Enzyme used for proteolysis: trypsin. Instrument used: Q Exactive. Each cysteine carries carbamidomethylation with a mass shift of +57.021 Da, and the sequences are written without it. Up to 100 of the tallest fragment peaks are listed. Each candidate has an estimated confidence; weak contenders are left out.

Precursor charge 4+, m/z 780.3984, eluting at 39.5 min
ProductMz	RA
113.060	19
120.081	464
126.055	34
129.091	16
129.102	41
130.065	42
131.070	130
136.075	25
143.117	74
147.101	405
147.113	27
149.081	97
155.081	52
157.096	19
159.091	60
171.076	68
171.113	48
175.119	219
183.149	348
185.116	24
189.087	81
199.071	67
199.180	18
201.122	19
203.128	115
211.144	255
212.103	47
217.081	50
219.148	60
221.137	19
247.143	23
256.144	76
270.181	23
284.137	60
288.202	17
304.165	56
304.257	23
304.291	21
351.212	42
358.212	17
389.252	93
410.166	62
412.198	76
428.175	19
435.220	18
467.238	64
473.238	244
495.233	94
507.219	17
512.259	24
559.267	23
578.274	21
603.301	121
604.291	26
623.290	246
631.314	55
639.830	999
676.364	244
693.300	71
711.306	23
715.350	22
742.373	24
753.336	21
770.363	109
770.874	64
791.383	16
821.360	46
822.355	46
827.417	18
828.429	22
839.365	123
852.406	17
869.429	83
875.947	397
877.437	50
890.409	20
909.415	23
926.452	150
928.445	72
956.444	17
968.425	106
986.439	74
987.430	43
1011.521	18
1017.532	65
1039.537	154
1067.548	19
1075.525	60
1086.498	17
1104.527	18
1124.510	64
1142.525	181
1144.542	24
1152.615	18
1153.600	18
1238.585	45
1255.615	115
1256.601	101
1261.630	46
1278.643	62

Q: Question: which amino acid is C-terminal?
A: Arginine, written R.

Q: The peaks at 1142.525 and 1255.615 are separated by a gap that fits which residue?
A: The match is leucine or isoleucine (L/I): gap 113.090, residue mass 113.084.

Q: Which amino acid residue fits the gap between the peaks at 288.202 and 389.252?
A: Peak-to-peak difference 101.050; matches threonine (T), residue mass 101.048.

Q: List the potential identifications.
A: ESPGGPWQFVGLLPLFDPPRHDSAETIR
Chance of being right: 99%

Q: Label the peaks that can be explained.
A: 120.081 (immonium F), 129.102 (internal VG-28), 143.117 (internal GL-28), 155.081 (internal PG), 157.096 (internal VG), 159.091 (immonium W), 171.113 (internal GL), 175.119 (y1), 183.149 (internal LP-28), 189.087 (a2), 199.071 (b2-18), 211.144 (internal LP), 212.103 (internal PGG), 217.081 (b2), 219.148 (internal FV-28), 247.143 (internal FV), 256.144 (internal PW-28), 270.181 (internal VGL), 284.137 (internal PW), 288.202 (y2), 304.165 (internal FVG), 351.212 (internal PPR), 358.212 (internal PLF), 389.252 (y3), 410.166 (b5-18), 412.198 (internal PWQ), 428.175 (b5), 473.238 (internal PLFD), 495.233 (internal PGGPW), 507.219 (b6-18), 559.267 (internal PWQF), 603.301 (internal PPRHD), 623.290 (internal PGGPWQ), 631.314 (y11-17(2+)), 639.830 (y11(2+)), 676.364 (y6), 693.300 (b7-18), 711.306 (b7), 715.350 (internal PWQFVG), 770.874 (y13(2+)), 791.383 (y7), 821.360 (b8-18), 822.355 (b8-17), 827.417 (y14(2+)), 839.365 (b8), 875.947 (y15(2+)), 928.445 (y8), 968.425 (b9-18), 986.439 (b9), 1017.532 (y18(2+)), 1124.510 (b11-18), 1142.525 (b11), 1238.585 (b12-17), 1255.615 (b12), 1256.601 (b23-18(2+)), 1261.630 (y11-17), 1278.643 (y11)

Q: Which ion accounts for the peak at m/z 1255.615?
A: Ion b12 is the peak at m/z 1255.615: the first 12 residues (ESPGGPWQFVGL), charge 1+.

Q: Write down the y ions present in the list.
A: y1, y2, y3, y6, y7, y8, y11, y13, y14, y15 and y18.

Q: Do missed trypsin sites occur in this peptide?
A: 1 altogether: after R20.